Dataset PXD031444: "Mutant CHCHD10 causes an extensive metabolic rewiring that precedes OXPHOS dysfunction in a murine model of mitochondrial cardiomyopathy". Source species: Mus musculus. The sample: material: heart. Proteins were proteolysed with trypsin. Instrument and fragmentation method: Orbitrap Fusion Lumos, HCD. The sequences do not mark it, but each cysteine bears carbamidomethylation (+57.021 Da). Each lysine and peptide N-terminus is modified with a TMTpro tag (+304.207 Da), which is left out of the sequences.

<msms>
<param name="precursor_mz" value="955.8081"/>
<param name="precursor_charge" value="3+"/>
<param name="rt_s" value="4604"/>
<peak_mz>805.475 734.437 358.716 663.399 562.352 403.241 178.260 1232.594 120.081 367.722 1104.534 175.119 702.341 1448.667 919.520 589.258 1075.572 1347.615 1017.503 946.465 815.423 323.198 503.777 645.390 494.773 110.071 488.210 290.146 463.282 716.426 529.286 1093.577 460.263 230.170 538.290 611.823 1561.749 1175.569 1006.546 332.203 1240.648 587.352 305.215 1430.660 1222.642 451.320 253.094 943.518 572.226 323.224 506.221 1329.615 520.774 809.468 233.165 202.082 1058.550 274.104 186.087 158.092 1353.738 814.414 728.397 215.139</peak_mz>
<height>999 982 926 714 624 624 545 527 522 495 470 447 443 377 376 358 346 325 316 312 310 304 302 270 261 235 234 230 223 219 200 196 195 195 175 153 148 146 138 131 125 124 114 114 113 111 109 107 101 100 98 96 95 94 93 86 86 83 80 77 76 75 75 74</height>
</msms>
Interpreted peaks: 120.081 = immonium F, 158.092 = y1-NH3, 175.119 = y1, 186.087 = internal AN, 202.082 = internal NS, 215.139 = internal LT, 274.104 = internal TDG, 290.146 = y2, 305.215 = whole tag, 463.282 = b2, 488.210 = y4-H2O, 506.221 = y4, 562.352 = b3, 589.258 = y5-CH4SO, 645.390 = b4-H2O, 663.399 = b4, 702.341 = y6-CH4SO, 716.426 = b5-H2O, 734.437 = b5, 805.475 = b6, 815.423 = y7-CH4SO, 919.520 = b7, 946.465 = y8-CH4SO, 1006.546 = b8, 1017.503 = y9-CH4SO, 1075.572 = b9-H2O, 1093.577 = b9, 1104.534 = y10-CH4SO, 1175.569 = y11-CH4SO, 1222.642 = b10-H2O, 1232.594 = y12-CH4SO, 1240.648 = b10, 1347.615 = y13-CH4SO, 1353.738 = b11, 1448.667 = y14-CH4SO, 1561.749 = y15-CH4SO
Rank 1: GTVTAANSSFLTDGASAMLIM(+15.99)SEDR
Certainty: 55%
Alternatives: GTVTAANSSFLTDGASAM(+15.99)LIMSEDR (45%)
Too few site-determining ions to place the modification firmly.
Source protein: Trifunctional enzyme subunit beta, mitochondrial (Hadhb, Q99JY0); Residues: 302-326